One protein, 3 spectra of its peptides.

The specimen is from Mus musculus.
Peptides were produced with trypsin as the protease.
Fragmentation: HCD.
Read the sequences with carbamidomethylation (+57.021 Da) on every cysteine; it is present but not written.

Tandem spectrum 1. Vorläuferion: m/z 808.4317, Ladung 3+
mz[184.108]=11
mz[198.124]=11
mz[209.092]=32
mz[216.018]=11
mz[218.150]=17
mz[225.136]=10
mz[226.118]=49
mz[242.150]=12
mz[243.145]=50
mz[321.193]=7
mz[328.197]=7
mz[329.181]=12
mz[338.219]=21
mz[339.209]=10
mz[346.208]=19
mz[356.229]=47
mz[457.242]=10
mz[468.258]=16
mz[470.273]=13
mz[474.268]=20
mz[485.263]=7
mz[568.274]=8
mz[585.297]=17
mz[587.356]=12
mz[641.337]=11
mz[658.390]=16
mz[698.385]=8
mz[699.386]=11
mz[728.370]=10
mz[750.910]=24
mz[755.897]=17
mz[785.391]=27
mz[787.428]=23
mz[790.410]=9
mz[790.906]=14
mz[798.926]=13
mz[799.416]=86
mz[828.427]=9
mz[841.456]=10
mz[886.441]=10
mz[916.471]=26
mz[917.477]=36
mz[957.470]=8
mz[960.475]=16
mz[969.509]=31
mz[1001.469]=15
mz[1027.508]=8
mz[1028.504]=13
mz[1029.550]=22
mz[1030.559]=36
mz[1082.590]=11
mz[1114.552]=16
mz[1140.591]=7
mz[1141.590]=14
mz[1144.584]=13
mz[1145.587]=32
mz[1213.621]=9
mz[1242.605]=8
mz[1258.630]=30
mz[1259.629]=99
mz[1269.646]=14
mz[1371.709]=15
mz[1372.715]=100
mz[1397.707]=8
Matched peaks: 226.118 [y4-NH3++] | 468.258 [y4] | 485.263 [b9++] | 641.337 [b6] | 728.370 [b7] | 785.391 [y7] | 841.456 [b8] | 886.441 [y8] | 969.509 [b9] | 1001.469 [y9] | 1082.590 [b10] | 1114.552 [y10] | 1213.621 [y11]
Plausible peptides:
1) RGGQEISLQIQVLDTPGYPHSK: probable
Probably mixed in: NKLNDLEEALQQAK/2 at m/z 807.43, with 218.150 [y2] | 243.145 [b2] | 346.208 [y3] | 356.229 [b3] | 470.273 [b4] | 474.268 [y4] | 585.297 [b5] | 658.390 [y6] | 698.385 [b6] | 787.428 [y7] | 916.471 [y8] | 1027.508 [b9] | 1140.591 [b10] | 1144.584 [y10] | 1258.630 [y11] | 1371.709 [y12]

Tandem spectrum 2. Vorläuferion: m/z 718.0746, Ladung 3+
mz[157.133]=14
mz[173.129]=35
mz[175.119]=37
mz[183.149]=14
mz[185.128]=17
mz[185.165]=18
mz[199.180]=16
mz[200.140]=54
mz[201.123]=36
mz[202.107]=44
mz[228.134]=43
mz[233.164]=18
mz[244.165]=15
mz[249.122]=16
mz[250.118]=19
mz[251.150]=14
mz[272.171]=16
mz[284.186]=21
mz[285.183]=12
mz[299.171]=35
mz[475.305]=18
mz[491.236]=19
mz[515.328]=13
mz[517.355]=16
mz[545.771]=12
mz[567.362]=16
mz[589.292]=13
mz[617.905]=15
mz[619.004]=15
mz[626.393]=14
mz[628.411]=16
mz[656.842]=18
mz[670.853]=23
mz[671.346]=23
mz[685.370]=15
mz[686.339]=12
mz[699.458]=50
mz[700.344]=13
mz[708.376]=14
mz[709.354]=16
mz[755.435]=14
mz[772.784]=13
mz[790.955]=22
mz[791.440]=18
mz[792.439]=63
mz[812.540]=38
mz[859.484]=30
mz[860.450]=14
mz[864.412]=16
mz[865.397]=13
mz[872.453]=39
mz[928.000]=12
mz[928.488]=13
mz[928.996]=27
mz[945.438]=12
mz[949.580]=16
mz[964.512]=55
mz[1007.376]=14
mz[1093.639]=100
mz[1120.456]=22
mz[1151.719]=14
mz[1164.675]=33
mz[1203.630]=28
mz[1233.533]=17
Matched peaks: 157.133 [a2] | 175.119 [y1] | 185.128 [b2] | 475.305 [y8++] | 515.328 [y4] | 545.771 [b10++] | 619.004 [y16+++] | 628.411 [y5] | 670.853 [b12++] | 699.458 [y6] | 790.955 [y14++] | 812.540 [y7] | 859.484 [y15++] | 928.000 [y16++] | 949.580 [y8] | 1203.630 [b11]
Plausible peptides:
1) ALLHHFGQEGLHLALLVQR: confident

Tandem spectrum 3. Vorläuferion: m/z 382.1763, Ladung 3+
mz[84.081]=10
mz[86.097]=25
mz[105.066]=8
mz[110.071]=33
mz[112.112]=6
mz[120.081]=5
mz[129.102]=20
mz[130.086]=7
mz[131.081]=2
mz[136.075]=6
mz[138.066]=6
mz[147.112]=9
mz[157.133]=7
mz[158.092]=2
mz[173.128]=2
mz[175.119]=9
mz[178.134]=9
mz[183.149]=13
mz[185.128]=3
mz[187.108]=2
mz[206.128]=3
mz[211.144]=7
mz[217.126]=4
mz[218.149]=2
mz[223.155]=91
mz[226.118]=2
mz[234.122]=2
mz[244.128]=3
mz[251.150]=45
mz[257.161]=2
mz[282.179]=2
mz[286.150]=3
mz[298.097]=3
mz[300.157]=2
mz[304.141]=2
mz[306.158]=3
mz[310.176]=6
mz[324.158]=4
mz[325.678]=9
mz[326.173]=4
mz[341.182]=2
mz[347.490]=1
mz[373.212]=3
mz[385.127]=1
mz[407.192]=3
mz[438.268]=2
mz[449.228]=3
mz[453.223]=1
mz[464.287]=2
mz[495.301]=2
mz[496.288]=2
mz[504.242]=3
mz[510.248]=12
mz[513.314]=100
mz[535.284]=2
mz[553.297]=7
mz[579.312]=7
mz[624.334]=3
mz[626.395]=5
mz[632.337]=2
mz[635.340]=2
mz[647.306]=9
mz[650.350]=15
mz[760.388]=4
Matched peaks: 86.097 [imm. L/I] | 110.071 [imm. H] | 120.081 [imm. F] | 158.092 [y1-NH3] | 175.119 [y1] | 306.158 [y2] | 324.158 [y5++] | 385.127 [b3] | 449.228 [y7++] | 453.223 [y3] | 510.248 [y4] | 647.306 [y5] | 760.388 [y6]
Plausible peptides:
1) SCHLHGFMR: confident

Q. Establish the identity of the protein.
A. GTPase IMAP family member GIMD1 (Gimd1, E9PW74).

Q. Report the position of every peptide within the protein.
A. SCHLHGFMR (52-60), RGGQEISLQIQVLDTPGYPHSK (61-82), ALLHHFGQEGLHLALLVQR (95-113).

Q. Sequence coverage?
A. They account for 50 of the protein's 217 residues (23%).